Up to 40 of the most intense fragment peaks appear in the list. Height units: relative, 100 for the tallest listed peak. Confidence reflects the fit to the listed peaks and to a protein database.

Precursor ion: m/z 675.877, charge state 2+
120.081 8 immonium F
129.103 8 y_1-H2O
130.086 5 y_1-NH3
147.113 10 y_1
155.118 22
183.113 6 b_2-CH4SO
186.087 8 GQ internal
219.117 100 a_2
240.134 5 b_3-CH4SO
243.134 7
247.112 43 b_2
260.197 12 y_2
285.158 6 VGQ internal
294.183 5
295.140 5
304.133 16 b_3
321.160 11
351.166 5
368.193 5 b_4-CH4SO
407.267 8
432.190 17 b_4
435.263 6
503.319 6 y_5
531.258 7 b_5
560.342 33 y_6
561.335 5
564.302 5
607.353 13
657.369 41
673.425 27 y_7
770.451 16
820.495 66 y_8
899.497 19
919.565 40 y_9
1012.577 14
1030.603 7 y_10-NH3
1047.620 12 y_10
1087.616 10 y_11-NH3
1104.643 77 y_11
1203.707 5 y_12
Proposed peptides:
- M(ox)VGQVFLGGSVLK (prob. 0.99)
PTMs: oxidation on M1; Molecular formula: C61H103N15O17S; Calculated mass: 1349.7377 Da; Share of listed intensity explained: 75%; Bonds covered: 10 of 12; Protein match: Methanethiol oxidase (selenbp1, Q6PHD9); Species: Danio rerio; Residues the ladder does not order: G9-V11

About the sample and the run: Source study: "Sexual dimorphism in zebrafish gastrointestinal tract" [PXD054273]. Taxonomy: Danio rerio. Conditions of this sample: material: gastrointestinal tract. The peptides come from proteins digested with trypsin. Fragmentation was carried out by HCD, with Q Exactive HF as the instrument.